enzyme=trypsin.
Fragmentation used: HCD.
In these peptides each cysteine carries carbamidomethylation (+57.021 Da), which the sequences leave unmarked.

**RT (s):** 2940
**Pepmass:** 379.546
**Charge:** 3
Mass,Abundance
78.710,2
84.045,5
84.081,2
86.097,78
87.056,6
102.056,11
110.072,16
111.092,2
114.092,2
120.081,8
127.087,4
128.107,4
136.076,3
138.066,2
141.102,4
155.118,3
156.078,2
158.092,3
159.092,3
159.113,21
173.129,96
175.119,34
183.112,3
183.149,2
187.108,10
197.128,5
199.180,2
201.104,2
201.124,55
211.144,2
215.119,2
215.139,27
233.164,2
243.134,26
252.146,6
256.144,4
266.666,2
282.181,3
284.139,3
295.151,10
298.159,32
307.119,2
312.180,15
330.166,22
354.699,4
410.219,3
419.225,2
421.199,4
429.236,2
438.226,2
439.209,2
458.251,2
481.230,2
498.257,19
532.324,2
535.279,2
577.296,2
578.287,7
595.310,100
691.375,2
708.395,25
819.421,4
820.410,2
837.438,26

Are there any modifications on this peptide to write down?
No reportable modification.

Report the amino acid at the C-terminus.
R = arginine.

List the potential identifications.
VSLELPWHR
Match confidence: 99%
Close rivals: none close

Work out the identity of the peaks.
595.310  y4
173.129  internal SL-CO
86.097  immonium L/I
201.124  internal SL
175.119  y1
298.159  y4²⁺
215.139  internal LE-CO
243.134  internal LE
837.438  y6
708.395  y5
330.166  internal SLE
159.113  a2
498.257  y3
110.072  immonium H
312.180  y2
102.056  immonium E
295.151  y2-NH3
187.108  b2
578.287  y4-NH3
84.045  immonium E-H2O
354.699  y5²⁺
819.421  y6-H2O
256.144  internal PW-CO
421.199  internal PWH
284.139  internal PW
410.219  y6-H2O²⁺
159.092  immonium W
158.092  y1-NH3
282.181  b3-H2O
183.112  internal SL-H2O
183.149  internal LP-CO
481.230  y3-NH3
820.410  y6-NH3
211.144  internal LP
419.225  y6²⁺
691.375  y5-NH3
577.296  y4-H2O
429.236  b4

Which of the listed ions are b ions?
b2 and b4.

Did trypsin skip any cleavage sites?
Zero missed sites.